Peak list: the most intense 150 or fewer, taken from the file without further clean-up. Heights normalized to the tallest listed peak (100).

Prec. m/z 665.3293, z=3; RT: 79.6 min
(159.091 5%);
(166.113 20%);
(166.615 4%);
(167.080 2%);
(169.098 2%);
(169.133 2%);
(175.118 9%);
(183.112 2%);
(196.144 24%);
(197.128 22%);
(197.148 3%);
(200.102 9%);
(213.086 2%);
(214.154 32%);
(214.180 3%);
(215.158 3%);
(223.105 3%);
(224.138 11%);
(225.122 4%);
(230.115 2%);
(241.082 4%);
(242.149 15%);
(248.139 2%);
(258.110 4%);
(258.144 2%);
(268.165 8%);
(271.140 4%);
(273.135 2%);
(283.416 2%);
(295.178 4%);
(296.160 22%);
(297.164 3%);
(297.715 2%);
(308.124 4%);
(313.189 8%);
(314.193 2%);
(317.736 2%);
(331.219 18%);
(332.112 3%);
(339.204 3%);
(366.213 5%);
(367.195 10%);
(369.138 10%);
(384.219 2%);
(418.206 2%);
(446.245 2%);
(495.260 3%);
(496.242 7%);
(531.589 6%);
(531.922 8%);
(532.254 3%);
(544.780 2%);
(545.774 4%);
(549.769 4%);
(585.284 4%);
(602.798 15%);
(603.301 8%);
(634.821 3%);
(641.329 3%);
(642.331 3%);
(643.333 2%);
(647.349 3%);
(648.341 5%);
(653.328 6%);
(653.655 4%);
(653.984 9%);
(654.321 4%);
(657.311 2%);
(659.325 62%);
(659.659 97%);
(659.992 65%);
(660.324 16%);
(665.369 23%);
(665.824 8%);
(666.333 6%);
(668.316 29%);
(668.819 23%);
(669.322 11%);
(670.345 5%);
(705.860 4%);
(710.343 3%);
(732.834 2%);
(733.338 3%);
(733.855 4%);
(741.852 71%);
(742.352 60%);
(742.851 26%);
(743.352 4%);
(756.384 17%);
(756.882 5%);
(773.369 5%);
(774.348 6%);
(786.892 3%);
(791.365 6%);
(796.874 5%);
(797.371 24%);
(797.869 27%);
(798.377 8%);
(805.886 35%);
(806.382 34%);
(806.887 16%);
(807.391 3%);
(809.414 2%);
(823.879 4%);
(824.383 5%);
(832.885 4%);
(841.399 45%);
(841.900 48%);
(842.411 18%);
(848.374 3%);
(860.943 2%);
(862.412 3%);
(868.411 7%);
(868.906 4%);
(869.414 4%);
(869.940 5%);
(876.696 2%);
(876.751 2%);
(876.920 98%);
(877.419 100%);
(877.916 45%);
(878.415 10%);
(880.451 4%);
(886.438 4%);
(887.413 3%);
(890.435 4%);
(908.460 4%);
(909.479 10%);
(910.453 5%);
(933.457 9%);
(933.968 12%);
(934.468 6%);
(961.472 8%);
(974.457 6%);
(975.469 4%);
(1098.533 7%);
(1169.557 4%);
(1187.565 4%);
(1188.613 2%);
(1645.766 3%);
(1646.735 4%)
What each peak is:
m/z 175.118: y1
m/z 331.219: y2
m/z 166.113: y2(2+)
m/z 446.245: y3
m/z 791.365: y6
m/z 496.242: y8(2+)
m/z 545.774: y9(2+)
m/z 602.798: y10(2+)
m/z 668.316: y11(2+)
m/z 741.852: y12(2+)
m/z 805.886: y13(2+)
m/z 841.399: y14(2+)
m/z 876.920: y15(2+)
m/z 933.457: y16(2+)
m/z 242.149: b2
m/z 313.189: b3
m/z 384.219: b4
m/z 774.348: y6-17
m/z 974.457: y8-17
m/z 1187.565: y10-17
m/z 732.834: y12-18(2+)
m/z 733.338: y12-17(2+)
m/z 796.874: y13-18(2+)
m/z 797.371: y13-17(2+)
m/z 832.885: y14-17(2+)
m/z 868.411: y15-17(2+)
m/z 224.138: b2-18
m/z 225.122: b2-17
m/z 295.178: b3-18
m/z 296.160: b3-17
m/z 366.213: b4-18
m/z 367.195: b4-17
m/z 495.260: b5-17
m/z 641.329: b6-18
m/z 642.331: b6-17
m/z 773.369: b7-17
m/z 887.413: b8-17
m/z 1645.766: b15-18
m/z 1646.735: b15-17
m/z 214.154: a2
m/z 659.325: precursor-18(3+)
m/z 659.659: precursor-17(3+)
m/z 200.102: AQ internal
m/z 271.140: AAQ internal
m/z 418.206: AAQF internal
m/z 166.615: y2(2+) 13C
m/z 215.158: a2 13C
m/z 297.164: b3-17 13C
m/z 314.193: b3 13C
m/z 603.301: y10(2+) 13C
m/z 643.333: b6-17 13C
m/z 659.992: precursor-17(3+) 13C
m/z 660.324: precursor-17(3+) 13C2
m/z 668.819: y11(2+) 13C
m/z 669.322: y11(2+) 13C2
m/z 742.352: y12(2+) 13C
m/z 742.851: y12(2+) 13C2
m/z 743.352: y12(2+) 13C3
m/z 797.869: y13-17(2+) 13C
m/z 798.377: y13-17(2+) 13C2
m/z 806.382: y13(2+) 13C
m/z 806.887: y13(2+) 13C2
m/z 807.391: y13(2+) 13C3
m/z 841.900: y14(2+) 13C
m/z 868.906: y15-17(2+) 13C
m/z 869.414: y15-17(2+) 13C2
m/z 877.419: y15(2+) 13C
m/z 877.916: y15(2+) 13C2
m/z 878.415: y15(2+) 13C3
m/z 975.469: y8-17 13C
Shortlist:
- QLAAQFMNVSLSEEDRR | 0.99
Formula: C83H136N26O29S; Monoisotopic mass: 1992.9687 Da; Mass error: -1.3 ppm; Intensity explained: 77%; Bonds covered: 13 of 16; Precursor neutral mass: 1992.966 Da

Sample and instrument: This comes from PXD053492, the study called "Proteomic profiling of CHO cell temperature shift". Sample from Cricetulus griseus. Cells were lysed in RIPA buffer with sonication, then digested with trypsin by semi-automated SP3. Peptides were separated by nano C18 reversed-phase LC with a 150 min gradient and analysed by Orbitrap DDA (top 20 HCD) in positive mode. Sample details: strain: CHO-K1 (monoclonal antibody producing); material: cells; medium: SFM-II; treatment: 37 °C (no shift). Proteins were digested with trypsin. Peptides were fragmented with HCD and the spectra were recorded on Orbitrap Eclipse.